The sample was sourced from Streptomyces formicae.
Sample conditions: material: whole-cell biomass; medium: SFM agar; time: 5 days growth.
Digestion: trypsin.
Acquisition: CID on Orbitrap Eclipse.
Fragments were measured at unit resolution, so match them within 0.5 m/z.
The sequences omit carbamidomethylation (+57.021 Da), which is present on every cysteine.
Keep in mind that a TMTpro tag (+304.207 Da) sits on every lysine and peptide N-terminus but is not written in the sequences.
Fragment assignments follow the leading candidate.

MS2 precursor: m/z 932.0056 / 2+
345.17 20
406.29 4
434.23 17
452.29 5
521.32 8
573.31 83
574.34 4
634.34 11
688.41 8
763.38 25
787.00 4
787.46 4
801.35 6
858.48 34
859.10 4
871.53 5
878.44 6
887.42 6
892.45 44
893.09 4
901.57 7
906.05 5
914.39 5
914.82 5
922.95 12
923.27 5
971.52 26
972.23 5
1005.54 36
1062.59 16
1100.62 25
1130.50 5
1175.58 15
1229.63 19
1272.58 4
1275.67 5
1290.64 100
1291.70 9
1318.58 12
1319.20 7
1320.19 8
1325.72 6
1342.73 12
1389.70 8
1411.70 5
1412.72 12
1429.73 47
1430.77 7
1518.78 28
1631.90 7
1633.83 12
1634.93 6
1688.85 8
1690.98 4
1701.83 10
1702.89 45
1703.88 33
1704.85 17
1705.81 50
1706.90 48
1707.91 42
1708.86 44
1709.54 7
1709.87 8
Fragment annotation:
- y3 +LGR, 345.17
- y5 +VE, 573.31
- y6 +D, 688.41
- y7 +L, 801.35
- y8 +G, 858.48
- y9 +I, 971.52
- y10 +E, 1100.62
- y11 +E, 1229.63
- y12 +L, 1342.73
- y13 +S, 1429.73
- b1 +E, 434.23
- b2 +S, 521.32
- b3 +L, 634.34
- b4 +E, 763.38
- b5 +E, 892.45
- b6 +I, 1005.54
- b7 +G, 1062.59
- b8 +L, 1175.58
- b9 +D, 1290.64
- b10 +V, 1389.70
- b11 +E, 1518.78
- b12 +L, 1631.90
- b13 +G, 1688.85
- y12-17, 1325.72
- y13-18, 1411.70
- y13-17, 1412.72
- b9-18, 1272.58
- a1, 406.29
- precursor-18^2+, 922.95
- y5 isotope, 574.34
- b9 isotope, 1291.70
- y13 isotope, 1430.77
Interpretation: ESLEEIGLDVELGR
Match confidence: 99%
Other possibilities: n/a
Modified residues: only the fixed ones
Calculated mass: 1861.9958 Da
Share of listed intensity explained: 60%
Backbone bonds with an ion: 13 of 13
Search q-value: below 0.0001
Protein: NTP pyrophosphohydrolase including oxidative damage repair enzyme (KY5_6768c, A0A291QJV1)
Residues: 64-77
Order not shown by the fragments: none